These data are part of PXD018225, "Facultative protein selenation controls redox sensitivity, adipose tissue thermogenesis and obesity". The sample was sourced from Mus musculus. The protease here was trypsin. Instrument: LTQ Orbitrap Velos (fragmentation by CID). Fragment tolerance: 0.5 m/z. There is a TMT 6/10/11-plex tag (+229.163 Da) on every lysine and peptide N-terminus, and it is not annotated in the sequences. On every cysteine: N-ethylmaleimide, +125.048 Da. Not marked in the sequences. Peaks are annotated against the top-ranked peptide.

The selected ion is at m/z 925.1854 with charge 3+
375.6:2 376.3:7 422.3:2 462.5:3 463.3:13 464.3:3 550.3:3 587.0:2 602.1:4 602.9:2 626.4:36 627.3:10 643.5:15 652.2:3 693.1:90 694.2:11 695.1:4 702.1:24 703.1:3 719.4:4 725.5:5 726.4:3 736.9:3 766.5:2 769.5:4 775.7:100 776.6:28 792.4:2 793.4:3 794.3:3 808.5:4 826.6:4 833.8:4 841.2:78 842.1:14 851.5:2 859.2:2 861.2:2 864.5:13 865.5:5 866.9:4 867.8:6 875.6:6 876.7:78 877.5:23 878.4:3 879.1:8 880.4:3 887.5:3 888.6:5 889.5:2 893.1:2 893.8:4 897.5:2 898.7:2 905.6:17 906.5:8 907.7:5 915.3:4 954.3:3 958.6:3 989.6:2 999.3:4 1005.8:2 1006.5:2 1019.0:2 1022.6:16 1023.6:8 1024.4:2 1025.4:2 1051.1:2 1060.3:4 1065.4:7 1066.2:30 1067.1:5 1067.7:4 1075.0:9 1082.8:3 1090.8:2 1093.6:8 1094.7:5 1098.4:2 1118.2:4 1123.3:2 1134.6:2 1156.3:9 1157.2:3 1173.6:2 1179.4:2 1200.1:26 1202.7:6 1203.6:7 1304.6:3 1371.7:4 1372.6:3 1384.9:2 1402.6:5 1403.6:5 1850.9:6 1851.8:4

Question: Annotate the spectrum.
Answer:
376.3: y1
463.3: y2
626.4: y3
725.5: y4
826.6: y5
1022.6: y7
1093.6: y8
1371.7: y10
793.4: b5
864.5: b6
1202.7: b9
702.1: b11^2+
775.7: b12^2+
841.2: b13^2+
876.7: b14^2+
1075.0: b18^2+
1156.3: b19^2+
1200.1: b20^2+
808.5: y5-H2O
905.6: y6-H2O
643.5: b10-H2O^2+
693.1: b11-H2O^2+
464.3: y2 isotope
627.3: y3 isotope
865.5: b6 isotope
1023.6: y7 isotope
1094.7: y8 isotope
1372.6: y10 isotope

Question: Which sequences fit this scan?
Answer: FLSSEAPQITVFMAVPTVYSK
Posterior probability: 0.99

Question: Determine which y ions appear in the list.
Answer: y1, y2, y3, y4, y5, y7, y8 and y10.